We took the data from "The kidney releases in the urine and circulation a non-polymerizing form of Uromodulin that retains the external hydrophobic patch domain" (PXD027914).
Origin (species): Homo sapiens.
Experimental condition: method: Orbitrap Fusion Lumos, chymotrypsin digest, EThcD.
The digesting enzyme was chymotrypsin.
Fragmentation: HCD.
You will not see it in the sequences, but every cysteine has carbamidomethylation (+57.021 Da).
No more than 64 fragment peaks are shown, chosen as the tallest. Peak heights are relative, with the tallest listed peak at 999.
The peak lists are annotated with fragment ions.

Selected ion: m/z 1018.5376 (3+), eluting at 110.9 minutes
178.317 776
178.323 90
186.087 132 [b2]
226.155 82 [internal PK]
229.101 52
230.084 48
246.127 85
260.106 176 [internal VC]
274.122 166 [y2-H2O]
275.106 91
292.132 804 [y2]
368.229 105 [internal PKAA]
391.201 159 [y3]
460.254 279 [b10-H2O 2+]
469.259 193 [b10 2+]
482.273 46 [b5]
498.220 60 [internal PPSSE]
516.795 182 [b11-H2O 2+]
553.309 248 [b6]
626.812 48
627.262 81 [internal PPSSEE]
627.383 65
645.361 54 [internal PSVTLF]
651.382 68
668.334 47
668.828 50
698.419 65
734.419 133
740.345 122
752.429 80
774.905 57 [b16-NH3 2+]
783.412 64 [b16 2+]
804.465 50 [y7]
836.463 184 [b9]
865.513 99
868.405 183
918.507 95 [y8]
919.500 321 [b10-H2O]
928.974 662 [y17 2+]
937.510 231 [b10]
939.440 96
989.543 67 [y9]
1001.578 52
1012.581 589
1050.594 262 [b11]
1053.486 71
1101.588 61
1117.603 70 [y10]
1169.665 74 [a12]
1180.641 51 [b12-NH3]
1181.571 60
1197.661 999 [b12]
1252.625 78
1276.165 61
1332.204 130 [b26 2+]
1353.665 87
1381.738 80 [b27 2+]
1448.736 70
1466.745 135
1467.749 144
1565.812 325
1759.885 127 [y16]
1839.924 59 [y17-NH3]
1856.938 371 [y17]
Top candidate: GQPKAAPSVTLFPPSSEELQANKATLVCL
Confidence: almost certain, 99%
PTMs: only the fixed ones
Calculated monoisotopic mass: 3052.5903 Da
Cleavages seen: 15 of 28
Order not fixed by the main ion series: G1-Q2, P3-A5, P7-V9, P14-S16, E17-L19, K23-L26, C28-L29